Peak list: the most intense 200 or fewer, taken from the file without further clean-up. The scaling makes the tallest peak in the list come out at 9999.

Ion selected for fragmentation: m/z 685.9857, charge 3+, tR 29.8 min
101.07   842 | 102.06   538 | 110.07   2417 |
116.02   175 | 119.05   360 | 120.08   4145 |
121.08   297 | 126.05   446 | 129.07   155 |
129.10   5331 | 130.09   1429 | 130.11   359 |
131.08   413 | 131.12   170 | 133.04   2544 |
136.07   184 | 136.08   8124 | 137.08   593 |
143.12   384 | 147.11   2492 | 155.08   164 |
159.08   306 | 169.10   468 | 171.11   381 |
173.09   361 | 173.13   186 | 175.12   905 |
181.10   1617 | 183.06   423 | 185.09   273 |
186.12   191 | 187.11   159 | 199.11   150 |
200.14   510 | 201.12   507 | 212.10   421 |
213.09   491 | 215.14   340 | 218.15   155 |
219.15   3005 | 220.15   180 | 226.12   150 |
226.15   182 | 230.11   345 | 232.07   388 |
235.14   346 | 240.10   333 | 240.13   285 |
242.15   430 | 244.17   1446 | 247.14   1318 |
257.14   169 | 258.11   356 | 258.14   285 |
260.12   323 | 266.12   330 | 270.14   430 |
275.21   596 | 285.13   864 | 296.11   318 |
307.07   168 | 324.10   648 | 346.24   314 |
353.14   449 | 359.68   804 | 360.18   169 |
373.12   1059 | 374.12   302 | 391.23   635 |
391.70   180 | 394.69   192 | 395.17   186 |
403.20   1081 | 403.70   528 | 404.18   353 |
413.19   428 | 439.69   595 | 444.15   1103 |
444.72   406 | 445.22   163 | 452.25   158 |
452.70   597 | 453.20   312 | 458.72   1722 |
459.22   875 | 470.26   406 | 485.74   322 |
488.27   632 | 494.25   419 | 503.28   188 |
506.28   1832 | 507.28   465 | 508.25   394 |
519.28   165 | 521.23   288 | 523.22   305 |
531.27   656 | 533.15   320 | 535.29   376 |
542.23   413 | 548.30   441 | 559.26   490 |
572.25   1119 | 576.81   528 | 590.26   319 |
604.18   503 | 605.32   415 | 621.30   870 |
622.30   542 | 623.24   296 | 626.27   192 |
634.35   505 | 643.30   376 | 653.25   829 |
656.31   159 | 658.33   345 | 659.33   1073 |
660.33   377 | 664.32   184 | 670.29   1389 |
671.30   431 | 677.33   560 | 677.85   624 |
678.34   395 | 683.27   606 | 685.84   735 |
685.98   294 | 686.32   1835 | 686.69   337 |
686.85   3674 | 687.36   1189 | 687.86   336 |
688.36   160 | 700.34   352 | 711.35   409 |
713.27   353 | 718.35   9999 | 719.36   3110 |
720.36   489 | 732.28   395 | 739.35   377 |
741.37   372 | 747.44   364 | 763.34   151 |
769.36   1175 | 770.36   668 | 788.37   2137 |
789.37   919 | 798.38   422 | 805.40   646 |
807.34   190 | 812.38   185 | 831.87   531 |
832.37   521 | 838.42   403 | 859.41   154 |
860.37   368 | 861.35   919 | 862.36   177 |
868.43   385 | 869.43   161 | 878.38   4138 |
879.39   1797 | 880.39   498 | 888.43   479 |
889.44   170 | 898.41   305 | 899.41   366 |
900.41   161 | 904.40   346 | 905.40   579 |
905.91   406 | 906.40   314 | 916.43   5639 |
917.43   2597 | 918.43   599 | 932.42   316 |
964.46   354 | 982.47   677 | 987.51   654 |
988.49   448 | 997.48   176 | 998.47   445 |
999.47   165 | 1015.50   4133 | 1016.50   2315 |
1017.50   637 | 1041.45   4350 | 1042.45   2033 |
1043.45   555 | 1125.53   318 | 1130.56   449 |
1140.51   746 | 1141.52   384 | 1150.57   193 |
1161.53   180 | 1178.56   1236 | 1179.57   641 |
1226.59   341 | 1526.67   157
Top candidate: FVFHQEQVYC[Carbamidomethyl]PDC[Carbamidomethyl]AKK [0.99]
PTMs: carbamidomethylation on C10 and carbamidomethylation on C13 | Monoisotopic mass: 2054.9343 Da | Error: +0.5 ppm | Intensity explained: 70% | Observed mass: 2054.935 Da | Order taken from the database: F1-V2
Ion assignments:
718.35 → y6
136.08 → imm(Y)
916.43 → b7
129.10 → y1-H2O
1041.45 → y8
120.08 → imm(F)
878.38 → y7
1015.50 → b8
719.36 → y6 isotope
219.15 → a2
917.43 → b7 isotope
133.04 → imm(C(cam))
147.11 → y1
110.07 → imm(H)
1016.50 → b8 isotope
788.37 → b6
1042.45 → y8 isotope
506.28 → y4
879.39 → y7 isotope
458.72 → b7(2+)
130.09 → y1-NH3
247.14 → b2
1178.56 → b9
572.25 → internal PDC[Carbamidomethyl]AK
444.15 → internal PDC[Carbamidomethyl]A
659.33 → b5
373.12 → internal C[Carbamidomethyl]PD
789.37 → b6 isotope
861.35 → y7-NH3
459.22 → b7(2+) isotope
621.30 → y5
285.13 → internal FH
101.07 → imm(Q)
359.68 → y6(2+)
1140.51 → y9
531.27 → b4
987.51 → a8
324.10 → internal YC[Carbamidomethyl]
1179.57 → b9 isotope
1017.50 → b8 2nd isotope
918.43 → b7 2nd isotope
275.21 → y2
439.69 → y7(2+)
137.08 → imm(Y) isotope
905.40 → y14(2+)
1043.45 → y8 2nd isotope
102.06 → imm(E)
831.87 → y13(2+)
832.37 → y13(2+) isotope
200.14 → internal AK
880.39 → y7 2nd isotope
213.09 → internal PD
720.36 → y6 2nd isotope
888.43 → a7
507.28 → y4 isotope
998.47 → b8-NH3
413.19 → internal FHQ
542.23 → internal FHQE
905.91 → y14(2+) isotope
508.25 → b8(2+)
232.07 → internal C[Carbamidomethyl]A
1141.52 → y9 isotope
660.33 → b5 isotope
860.37 → y7-H2O
899.41 → b7-NH3
130.11 → y1-H2O isotope
258.11 → internal QE
700.34 → y6-H2O
230.11 → internal QE-CO
240.10 → internal QE-H2O
266.12 → internal HQ
533.15 → internal C[Carbamidomethyl]PDC[Carbamidomethyl]
296.11 → internal YC[Carbamidomethyl]-CO
906.40 → y14(2+) 2nd isotope
346.24 → y3
898.41 → b7-H2O
523.22 → internal HQEQ
374.12 → internal C[Carbamidomethyl]PD isotope
121.08 → imm(F) isotope
685.98 → precursor(3+)
521.23 → y8(2+)
185.09 → internal PD-CO
1150.57 → a9
394.69 → b6(2+)
503.28 → a4
395.17 → internal HQE
220.15 → a2 isotope
1161.53 → b9-NH3
862.36 → y7-NH3 isotope
997.48 → b8-H2O
889.44 → a7 isotope
360.18 → y6(2+) isotope
257.14 → internal FH-CO
999.47 → b8-NH3 isotope
900.41 → b7-NH3 isotope
763.34 → y12(2+)

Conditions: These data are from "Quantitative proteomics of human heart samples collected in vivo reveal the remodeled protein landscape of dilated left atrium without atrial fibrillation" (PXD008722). Material from Homo sapiens was analysed. The sample: material: right atrium biopsy; clinical group: mitral valve regurgitation; fraction: 2. Enzyme: trypsin. Peptides were fragmented with HCD and the spectra were recorded on Q Exactive.